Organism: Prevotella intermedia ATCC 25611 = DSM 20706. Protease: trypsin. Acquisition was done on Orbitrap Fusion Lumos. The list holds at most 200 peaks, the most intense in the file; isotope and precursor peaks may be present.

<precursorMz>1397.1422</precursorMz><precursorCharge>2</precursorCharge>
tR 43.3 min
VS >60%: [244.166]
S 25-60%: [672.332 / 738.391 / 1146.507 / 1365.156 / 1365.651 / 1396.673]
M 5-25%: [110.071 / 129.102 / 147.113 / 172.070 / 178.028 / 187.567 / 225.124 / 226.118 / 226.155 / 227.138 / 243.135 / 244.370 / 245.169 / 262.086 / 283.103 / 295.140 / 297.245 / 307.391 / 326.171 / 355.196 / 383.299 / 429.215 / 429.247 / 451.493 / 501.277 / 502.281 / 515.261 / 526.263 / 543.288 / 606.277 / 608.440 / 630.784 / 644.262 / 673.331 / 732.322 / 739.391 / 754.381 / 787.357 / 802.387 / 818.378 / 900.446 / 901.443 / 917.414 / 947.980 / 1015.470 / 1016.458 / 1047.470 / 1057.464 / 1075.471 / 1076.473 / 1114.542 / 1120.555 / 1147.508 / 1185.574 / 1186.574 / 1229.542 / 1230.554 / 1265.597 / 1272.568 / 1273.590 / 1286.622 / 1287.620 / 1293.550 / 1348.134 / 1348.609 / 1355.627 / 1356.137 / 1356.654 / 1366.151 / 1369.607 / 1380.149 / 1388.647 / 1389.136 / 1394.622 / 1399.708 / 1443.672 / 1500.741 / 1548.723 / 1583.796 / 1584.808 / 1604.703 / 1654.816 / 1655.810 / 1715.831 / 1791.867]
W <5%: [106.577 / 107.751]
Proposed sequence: [Acetyl]-ISTFDSGSTHAM[Oxidation]TLTAVDLDENGQPK
Confidence: very likely, 90%
Other candidates: none close
Mods: acetylation on the N-terminus and oxidation on M12 | Formula: C117H185N31O46S | Monoisotopic mass: 2792.2811 Da | Precursor mass error: -4.0 ppm | Share of listed intensity explained: 61% | Bond coverage: 17 of 25 | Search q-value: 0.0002
Fragment ions: 110.07 [imm(H)] | 129.10 [y1-H2O] | 147.11 [y1] | 172.07 [internal NG] | 225.12 [b2-H2O] | 226.12 [internal QP] | 226.16 [y2-H2O] | 227.14 [y2-NH3] | 243.14 [b2] | 244.17 [y2] | 245.17 [y2 isotope] | 326.17 [b3-H2O] | 355.20 [y3-NH3] | 429.25 [y4] | 526.26 [y5-NH3] | 543.29 [y5] | 606.28 [b5] | 672.33 [y6] | 673.33 [y6 isotope] | 732.32 [b7-H2O] | 787.36 [y7] | 900.45 [y8] | 901.44 [y8 isotope] | 1015.47 [y9] | 1047.47 [a10] | 1057.46 [b10-H2O] | 1075.47 [b10] | 1076.47 [b10 isotope] | 1114.54 [y10] | 1146.51 [b11] | 1147.51 [b11 isotope] | 1185.57 [y11] | 1186.57 [y11 isotope] | 1229.54 [b12-CH4SO] | 1230.55 [b12-CH4SO isotope] | 1286.62 [y12] | 1287.62 [y12 isotope] | 1293.55 [b12] | 1365.16 [p-CH4SO²⁺] | 1365.65 [p-CH4SO²⁺ isotope] | 1366.15 [p-CH4SO²⁺ 2nd isotope] | 1388.65 [p-NH3²⁺] | 1399.71 [y13] | 1443.67 [b14-CH4SO] | 1583.80 [y15-CH4SO] | 1584.81 [y15-CH4SO isotope]